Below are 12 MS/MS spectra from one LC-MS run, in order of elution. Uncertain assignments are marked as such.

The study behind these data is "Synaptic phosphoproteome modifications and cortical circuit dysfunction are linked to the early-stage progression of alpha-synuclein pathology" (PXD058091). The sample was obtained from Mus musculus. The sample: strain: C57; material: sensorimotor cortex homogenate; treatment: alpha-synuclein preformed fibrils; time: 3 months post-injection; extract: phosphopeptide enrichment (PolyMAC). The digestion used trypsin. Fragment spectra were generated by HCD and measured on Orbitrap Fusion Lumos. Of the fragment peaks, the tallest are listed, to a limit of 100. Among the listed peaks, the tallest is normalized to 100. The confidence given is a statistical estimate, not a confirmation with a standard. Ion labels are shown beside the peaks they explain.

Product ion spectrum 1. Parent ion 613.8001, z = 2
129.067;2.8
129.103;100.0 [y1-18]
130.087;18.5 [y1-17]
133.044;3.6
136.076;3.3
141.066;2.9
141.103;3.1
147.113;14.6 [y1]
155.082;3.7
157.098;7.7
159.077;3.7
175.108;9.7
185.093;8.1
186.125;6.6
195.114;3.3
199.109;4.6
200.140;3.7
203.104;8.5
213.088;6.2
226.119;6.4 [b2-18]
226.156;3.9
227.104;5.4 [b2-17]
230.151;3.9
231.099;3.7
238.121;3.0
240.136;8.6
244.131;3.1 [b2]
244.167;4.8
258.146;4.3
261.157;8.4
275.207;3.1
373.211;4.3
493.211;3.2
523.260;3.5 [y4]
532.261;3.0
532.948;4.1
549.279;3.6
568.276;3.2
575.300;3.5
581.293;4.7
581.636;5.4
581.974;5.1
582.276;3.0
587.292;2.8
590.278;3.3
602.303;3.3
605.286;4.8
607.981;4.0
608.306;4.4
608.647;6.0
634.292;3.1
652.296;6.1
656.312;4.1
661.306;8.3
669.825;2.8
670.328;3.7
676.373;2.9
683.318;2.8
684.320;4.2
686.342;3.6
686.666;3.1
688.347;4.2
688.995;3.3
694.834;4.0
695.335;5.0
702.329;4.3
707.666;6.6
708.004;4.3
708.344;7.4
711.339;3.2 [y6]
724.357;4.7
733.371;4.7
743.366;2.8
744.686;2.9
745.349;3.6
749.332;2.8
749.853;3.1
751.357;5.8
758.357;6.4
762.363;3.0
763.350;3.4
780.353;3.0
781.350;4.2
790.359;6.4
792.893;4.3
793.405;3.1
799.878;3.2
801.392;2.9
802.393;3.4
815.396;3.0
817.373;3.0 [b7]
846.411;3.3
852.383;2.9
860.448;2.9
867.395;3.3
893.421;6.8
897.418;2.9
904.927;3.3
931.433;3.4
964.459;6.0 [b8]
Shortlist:
1) DKRDTSNFDK with an M+1 precursor | 0.80
2) another sequence or form | 0.20

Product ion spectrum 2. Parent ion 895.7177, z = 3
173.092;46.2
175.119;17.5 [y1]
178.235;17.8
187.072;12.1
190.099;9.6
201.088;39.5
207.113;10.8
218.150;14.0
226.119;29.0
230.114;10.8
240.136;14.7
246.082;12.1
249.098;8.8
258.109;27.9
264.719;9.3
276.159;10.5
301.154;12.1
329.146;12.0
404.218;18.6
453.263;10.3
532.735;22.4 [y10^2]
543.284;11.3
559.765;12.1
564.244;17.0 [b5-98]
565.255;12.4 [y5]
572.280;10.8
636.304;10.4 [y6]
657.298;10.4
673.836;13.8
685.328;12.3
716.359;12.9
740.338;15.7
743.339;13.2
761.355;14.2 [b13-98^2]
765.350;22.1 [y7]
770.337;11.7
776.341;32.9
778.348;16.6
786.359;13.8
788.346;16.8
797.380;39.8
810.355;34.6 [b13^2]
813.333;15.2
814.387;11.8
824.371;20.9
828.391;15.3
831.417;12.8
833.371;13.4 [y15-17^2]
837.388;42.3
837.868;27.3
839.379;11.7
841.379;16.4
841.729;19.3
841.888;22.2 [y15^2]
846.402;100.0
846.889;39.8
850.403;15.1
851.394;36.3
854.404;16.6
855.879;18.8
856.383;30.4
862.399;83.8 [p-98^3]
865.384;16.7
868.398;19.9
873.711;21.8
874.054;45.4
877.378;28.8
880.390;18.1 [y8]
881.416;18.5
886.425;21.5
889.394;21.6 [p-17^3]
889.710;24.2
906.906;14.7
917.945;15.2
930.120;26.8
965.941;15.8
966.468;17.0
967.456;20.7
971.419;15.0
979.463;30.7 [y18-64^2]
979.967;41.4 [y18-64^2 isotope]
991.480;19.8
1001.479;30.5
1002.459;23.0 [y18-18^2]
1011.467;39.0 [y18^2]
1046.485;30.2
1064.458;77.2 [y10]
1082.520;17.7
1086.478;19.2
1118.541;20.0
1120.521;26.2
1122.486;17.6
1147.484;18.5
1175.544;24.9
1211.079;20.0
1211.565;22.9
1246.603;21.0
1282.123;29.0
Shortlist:
1) VEEHS[Phospho]PLERDSLM[Oxidation]PSDEASESSR with an M+2 precursor | 0.80
2) another sequence or form | 0.20

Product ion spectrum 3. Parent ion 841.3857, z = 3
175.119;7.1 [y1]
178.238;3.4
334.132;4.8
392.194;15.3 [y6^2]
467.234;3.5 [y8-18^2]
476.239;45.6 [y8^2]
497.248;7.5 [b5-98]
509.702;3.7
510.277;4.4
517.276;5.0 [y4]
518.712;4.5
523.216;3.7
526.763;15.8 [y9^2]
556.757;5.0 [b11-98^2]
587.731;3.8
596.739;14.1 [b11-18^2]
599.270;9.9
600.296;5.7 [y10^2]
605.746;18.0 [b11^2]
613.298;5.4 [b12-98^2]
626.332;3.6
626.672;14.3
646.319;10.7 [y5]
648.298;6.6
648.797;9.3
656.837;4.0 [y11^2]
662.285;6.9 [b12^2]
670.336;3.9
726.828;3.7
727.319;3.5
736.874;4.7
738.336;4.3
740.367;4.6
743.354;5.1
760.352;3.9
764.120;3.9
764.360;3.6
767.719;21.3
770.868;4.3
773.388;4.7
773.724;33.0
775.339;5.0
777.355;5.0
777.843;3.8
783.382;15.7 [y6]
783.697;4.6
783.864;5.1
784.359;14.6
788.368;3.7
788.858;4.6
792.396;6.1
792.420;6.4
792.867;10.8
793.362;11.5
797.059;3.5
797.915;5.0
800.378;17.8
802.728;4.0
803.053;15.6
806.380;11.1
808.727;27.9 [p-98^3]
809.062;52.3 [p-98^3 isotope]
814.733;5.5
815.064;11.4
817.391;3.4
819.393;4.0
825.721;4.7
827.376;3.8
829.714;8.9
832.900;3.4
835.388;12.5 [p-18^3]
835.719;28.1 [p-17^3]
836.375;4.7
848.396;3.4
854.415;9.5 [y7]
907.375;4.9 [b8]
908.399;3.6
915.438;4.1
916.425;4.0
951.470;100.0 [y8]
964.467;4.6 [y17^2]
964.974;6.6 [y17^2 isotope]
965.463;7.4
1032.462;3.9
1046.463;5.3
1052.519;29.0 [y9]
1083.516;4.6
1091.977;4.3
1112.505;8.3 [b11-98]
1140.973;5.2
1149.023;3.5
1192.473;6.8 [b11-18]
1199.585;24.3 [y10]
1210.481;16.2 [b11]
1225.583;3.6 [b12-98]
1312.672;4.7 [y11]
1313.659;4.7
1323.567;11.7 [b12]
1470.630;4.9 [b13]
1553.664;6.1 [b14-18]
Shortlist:
1) SSPRS[Phospho]PTNSSEIFTPAHEENVR | 0.50
2) SS[Phospho]PRSPTNSSEIFTPAHEENVR | 0.30
3) S[Phospho]SPRSPTNSSEIFTPAHEENVR | 0.20
These differ only in where the modification sits.

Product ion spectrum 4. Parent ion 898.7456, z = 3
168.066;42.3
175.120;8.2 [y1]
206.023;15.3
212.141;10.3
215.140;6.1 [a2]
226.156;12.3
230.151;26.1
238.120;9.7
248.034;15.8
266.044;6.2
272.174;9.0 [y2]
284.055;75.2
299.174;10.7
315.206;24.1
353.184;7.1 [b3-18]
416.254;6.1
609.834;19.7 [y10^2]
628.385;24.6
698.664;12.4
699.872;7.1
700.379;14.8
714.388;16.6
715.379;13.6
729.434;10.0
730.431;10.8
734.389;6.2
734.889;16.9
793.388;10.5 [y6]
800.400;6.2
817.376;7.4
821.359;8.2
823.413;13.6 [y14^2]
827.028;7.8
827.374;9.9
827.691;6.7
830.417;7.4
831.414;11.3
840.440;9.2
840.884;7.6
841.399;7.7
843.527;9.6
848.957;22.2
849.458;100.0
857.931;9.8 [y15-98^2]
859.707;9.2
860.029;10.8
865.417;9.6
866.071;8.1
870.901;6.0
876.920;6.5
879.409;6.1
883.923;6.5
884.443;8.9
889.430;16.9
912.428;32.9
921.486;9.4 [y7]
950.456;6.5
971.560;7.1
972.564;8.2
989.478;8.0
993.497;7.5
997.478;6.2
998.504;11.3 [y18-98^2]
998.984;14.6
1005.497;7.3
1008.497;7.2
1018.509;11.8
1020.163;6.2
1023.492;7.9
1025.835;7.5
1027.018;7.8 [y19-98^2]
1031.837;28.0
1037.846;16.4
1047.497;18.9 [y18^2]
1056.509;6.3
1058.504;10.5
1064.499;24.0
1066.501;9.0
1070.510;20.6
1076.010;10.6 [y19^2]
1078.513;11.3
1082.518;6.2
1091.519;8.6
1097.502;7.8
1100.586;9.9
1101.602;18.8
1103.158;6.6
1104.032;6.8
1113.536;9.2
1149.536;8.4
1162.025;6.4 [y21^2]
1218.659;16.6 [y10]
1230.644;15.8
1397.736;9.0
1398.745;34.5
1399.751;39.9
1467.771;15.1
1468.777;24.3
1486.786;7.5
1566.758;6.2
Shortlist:
1) ELQGDGPPSS[Phospho]PTNDPTVKYETQPR with an M+1 precursor | 0.85
2) another sequence or form | 0.15

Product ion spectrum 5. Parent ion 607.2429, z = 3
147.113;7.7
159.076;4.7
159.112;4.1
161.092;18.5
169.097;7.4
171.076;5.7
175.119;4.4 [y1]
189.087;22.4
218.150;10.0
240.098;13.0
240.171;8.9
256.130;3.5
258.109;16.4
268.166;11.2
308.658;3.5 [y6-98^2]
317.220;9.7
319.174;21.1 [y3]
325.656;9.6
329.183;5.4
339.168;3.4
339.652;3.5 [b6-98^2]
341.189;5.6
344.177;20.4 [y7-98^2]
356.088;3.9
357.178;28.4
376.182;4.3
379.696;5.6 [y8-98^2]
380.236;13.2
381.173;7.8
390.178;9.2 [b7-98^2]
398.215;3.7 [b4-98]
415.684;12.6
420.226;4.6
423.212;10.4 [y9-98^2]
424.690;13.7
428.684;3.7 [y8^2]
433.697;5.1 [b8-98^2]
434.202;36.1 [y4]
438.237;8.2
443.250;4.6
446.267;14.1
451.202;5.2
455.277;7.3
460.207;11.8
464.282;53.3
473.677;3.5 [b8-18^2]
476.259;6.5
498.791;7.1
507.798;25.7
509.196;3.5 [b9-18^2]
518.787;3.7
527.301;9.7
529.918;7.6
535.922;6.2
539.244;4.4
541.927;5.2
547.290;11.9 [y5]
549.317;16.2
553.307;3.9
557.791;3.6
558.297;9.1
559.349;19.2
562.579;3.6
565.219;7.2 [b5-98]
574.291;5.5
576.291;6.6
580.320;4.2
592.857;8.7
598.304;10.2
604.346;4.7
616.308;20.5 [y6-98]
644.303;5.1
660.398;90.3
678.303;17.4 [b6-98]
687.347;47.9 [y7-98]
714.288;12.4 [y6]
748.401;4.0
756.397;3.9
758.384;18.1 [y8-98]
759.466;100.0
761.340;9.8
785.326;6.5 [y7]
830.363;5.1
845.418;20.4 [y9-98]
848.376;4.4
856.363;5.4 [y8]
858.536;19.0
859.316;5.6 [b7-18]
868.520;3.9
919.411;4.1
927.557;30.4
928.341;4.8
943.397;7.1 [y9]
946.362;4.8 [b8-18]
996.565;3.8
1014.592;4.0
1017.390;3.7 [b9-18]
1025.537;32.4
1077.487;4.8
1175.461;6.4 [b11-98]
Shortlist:
1) S[Phospho]RTAS[Phospho]LTSAAS[Phospho]IDGSR | 0.65
2) SRT[Phospho]AS[Phospho]LTSAAS[Phospho]IDGSR | 0.30
These differ only in where the modification sits.

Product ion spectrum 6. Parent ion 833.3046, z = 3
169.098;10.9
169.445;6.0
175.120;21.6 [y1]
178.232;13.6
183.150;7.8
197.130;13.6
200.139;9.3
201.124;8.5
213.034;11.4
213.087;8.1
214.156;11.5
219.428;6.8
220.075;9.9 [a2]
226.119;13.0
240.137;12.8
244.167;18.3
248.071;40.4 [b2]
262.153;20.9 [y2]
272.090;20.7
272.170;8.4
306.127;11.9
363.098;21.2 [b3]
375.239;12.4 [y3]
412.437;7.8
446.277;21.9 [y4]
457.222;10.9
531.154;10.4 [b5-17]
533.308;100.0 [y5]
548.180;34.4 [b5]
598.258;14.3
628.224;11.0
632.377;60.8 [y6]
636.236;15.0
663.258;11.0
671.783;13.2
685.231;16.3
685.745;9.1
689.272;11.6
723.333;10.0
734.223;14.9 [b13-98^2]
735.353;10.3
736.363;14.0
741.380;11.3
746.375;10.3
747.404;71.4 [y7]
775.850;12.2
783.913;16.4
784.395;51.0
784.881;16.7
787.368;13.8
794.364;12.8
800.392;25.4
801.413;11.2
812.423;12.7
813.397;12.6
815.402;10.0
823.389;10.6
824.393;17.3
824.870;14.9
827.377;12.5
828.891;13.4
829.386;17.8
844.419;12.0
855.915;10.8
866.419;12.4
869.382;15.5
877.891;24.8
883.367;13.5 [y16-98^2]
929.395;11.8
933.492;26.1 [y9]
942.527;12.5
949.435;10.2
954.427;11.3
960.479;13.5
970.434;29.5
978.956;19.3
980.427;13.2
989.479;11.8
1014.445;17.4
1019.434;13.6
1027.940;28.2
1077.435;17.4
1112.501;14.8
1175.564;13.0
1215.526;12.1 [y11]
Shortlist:
1) SC[Carbamidomethyl]DNASAKS[Phospho]S[Phospho]DS[Phospho]DVSDVSAISR | 0.45
2) SC[Carbamidomethyl]DNAS[Phospho]AKS[Phospho]SDS[Phospho]DVSDVSAISR | 0.10
3) SC[Carbamidomethyl]DNAS[Phospho]AKSS[Phospho]DS[Phospho]DVSDVSAISR | 0.10
4) SC[Carbamidomethyl]DNAS[Phospho]AKS[Phospho]S[Phospho]DSDVSDVSAISR | 0.05
5) another sequence or form | 0.30
These differ only in where the modification sits.

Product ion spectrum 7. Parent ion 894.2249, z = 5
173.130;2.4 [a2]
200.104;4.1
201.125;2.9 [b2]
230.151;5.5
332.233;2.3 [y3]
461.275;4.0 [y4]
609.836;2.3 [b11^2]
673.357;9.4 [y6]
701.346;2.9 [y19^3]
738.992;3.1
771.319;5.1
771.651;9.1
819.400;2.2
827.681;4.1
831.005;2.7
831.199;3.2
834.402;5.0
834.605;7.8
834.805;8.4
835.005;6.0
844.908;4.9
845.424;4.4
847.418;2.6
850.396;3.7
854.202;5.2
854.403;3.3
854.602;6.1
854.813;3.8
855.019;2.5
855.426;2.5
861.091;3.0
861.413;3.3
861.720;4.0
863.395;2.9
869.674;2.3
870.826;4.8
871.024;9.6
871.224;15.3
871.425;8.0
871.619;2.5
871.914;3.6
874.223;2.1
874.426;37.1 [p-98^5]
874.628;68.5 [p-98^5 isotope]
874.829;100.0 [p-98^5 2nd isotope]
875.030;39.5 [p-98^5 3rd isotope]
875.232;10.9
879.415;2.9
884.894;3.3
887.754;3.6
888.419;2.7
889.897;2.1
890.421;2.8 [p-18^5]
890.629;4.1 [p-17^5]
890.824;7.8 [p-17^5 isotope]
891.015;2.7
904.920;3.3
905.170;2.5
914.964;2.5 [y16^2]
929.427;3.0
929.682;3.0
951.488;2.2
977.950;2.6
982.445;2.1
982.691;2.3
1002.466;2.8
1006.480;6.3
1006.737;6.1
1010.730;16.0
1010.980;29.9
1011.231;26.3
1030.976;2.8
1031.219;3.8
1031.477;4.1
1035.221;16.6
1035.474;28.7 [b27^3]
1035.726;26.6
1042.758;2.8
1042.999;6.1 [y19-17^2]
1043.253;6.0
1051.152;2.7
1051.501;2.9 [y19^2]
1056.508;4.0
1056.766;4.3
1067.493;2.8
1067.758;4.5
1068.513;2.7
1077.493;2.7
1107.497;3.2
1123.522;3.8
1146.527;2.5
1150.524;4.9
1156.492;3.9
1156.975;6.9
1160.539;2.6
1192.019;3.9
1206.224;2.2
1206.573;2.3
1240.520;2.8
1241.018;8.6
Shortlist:
1) VTKPDLVHQEAVDKEESY[Phospho]ESSGEHESLTMESLKPDEGKK with an M+1 precursor | 0.15
2) VTKPDLVHQEAVDKEES[Phospho]YESSGEHESLTMESLKPDEGKK with an M+1 precursor | 0.10
3) VTKPDLVHQEAVDKEESYES[Phospho]SGEHESLTMESLKPDEGKK with an M+1 precursor | 0.10
4) VTKPDLVHQEAVDKEESYESSGEHESLTMES[Phospho]LKPDEGKK with an M+1 precursor | 0.10
5) another sequence or form | 0.55
These differ only in where the modification sits.

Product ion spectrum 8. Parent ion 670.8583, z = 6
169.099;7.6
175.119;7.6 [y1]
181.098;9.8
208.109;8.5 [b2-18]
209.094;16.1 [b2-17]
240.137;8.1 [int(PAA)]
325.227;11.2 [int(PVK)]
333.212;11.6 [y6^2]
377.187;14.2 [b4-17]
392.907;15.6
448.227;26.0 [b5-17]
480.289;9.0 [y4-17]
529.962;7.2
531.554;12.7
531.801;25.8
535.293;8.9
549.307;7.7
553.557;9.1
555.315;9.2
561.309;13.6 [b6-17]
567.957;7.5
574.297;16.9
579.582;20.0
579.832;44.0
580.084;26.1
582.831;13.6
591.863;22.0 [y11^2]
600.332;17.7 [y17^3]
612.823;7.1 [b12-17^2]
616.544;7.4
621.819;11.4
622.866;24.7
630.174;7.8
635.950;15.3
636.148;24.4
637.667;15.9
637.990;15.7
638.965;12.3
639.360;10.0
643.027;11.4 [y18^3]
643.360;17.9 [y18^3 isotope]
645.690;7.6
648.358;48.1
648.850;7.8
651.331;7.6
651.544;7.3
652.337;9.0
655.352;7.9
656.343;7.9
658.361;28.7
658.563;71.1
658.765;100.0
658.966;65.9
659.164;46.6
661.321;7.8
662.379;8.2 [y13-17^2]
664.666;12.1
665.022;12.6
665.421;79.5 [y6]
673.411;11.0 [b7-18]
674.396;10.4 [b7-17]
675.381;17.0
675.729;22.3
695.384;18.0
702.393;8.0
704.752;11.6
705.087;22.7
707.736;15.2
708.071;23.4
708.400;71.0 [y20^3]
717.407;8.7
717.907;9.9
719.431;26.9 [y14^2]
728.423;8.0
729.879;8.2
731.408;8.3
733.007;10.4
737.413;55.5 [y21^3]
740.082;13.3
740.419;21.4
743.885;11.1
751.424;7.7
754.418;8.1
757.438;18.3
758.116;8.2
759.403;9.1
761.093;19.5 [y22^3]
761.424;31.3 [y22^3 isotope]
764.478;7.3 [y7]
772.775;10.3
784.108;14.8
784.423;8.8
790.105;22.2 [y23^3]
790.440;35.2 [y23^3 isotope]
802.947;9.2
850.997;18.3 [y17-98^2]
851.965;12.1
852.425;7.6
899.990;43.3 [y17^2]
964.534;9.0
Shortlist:
1) QPPAALIKPASS[Phospho]PPSQSASPVKPPS[Phospho]PGTPALHVPAKPPR with an M+2 precursor | 0.40
2) QPPAALIKPAS[Phospho]SPPSQSASPVKPPS[Phospho]PGTPALHVPAKPPR with an M+2 precursor | 0.10
3) QPPAALIKPASS[Phospho]PPSQSASPVKPPSPGT[Phospho]PALHVPAKPPR with an M+2 precursor | 0.05
4) QPPAALIKPASSPPSQSAS[Phospho]PVKPPS[Phospho]PGTPALHVPAKPPR with an M+2 precursor | 0.05
5) another sequence or form | 0.40
These differ only in where the modification sits.

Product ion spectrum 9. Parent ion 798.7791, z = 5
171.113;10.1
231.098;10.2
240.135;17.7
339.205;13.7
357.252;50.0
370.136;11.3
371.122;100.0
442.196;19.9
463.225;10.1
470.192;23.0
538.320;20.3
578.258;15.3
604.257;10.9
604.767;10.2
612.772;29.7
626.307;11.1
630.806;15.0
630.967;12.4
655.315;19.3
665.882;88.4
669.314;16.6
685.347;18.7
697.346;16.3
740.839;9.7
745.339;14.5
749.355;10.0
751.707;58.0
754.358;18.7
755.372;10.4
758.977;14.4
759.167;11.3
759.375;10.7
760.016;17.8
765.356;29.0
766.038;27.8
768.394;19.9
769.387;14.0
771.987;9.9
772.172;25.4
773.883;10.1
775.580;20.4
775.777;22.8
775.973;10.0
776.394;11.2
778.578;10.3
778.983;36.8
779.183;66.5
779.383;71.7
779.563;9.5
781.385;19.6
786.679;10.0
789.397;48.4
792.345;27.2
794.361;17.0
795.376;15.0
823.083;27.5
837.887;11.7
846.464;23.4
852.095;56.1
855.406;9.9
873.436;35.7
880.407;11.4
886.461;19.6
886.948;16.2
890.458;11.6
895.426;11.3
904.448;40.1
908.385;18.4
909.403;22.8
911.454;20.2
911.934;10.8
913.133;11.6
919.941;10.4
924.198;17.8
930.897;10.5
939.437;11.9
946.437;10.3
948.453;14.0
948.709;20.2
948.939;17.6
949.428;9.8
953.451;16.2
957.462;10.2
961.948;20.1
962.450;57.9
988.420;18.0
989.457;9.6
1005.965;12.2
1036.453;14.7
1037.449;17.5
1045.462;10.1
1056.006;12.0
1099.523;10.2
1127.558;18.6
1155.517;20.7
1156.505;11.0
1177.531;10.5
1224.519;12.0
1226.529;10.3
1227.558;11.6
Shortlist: unassigned

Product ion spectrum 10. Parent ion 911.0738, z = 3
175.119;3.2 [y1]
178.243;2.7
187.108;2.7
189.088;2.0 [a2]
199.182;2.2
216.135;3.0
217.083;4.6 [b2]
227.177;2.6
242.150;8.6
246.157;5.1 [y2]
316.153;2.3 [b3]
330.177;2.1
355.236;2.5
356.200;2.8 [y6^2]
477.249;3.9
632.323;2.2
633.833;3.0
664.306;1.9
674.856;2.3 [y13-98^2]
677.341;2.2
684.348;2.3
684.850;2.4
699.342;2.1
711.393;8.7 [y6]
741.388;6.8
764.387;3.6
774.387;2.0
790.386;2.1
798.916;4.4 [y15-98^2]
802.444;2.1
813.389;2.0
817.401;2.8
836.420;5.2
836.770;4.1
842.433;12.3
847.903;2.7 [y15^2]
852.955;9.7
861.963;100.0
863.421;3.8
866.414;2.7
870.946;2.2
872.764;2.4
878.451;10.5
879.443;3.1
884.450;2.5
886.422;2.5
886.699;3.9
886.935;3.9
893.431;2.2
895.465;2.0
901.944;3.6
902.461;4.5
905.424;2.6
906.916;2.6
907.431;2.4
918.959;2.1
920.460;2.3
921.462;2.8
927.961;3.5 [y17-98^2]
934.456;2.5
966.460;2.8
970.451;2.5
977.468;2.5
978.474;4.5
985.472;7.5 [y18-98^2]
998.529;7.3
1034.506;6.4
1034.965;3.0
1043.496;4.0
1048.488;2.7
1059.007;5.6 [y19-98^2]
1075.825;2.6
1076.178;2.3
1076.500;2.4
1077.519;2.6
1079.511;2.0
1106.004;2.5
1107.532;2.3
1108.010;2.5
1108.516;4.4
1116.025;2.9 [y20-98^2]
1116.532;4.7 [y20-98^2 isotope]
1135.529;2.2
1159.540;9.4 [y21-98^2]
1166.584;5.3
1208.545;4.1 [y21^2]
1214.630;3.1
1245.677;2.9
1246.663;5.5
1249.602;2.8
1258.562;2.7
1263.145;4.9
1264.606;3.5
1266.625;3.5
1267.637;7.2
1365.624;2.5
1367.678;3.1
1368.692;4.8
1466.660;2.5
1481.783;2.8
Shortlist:
1) TDVSNFDEEFTGEAPTLS[Phospho]PPRDAR | 0.90
2) TDVSNFDEEFTGEAPT[Phospho]LSPPRDAR | 0.10
These differ only in where the modification sits.

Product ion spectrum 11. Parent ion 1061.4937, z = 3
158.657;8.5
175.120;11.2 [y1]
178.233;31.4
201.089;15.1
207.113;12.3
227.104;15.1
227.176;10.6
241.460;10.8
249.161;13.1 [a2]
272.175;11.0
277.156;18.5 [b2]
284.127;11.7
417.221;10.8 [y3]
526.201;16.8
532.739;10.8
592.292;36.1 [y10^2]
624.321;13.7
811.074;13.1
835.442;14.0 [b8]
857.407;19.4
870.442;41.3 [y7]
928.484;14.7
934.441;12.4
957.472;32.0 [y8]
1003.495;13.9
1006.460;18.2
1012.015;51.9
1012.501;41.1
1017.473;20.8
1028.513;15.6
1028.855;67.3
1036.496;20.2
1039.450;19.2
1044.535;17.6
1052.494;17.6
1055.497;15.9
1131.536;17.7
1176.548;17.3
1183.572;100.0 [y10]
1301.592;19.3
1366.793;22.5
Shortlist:
1) YIFSPGGLSES[Phospho]PGQLEQQPESPLNENQR with an M+1 precursor | 0.70
2) YIFS[Phospho]PGGLSESPGQLEQQPESPLNENQR with an M+1 precursor | 0.15
3) YIFSPGGLS[Phospho]ESPGQLEQQPESPLNENQR with an M+1 precursor | 0.05
These differ only in where the modification sits.

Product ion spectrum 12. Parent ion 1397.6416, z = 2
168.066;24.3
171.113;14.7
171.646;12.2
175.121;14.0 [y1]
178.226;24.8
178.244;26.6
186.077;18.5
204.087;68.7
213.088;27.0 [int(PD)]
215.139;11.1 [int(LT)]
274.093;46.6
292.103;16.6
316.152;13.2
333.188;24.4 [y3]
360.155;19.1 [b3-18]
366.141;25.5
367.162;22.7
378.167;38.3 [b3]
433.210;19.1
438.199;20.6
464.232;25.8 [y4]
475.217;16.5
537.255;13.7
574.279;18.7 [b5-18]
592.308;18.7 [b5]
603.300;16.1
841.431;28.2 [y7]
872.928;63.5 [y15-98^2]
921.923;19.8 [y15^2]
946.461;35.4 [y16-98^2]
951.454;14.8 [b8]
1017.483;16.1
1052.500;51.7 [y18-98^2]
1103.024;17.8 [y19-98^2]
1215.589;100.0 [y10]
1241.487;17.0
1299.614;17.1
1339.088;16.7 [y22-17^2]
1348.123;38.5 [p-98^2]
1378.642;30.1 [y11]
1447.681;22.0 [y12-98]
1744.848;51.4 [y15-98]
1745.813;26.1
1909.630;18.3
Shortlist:
1) VDYLTPDFPSLS[Phospho]YPNYYTLMTGR with an M+1 precursor | 0.95
2) VDYLTPDFPS[Phospho]LSYPNYYTLMTGR with an M+1 precursor | 0.05
These differ only in where the modification sits.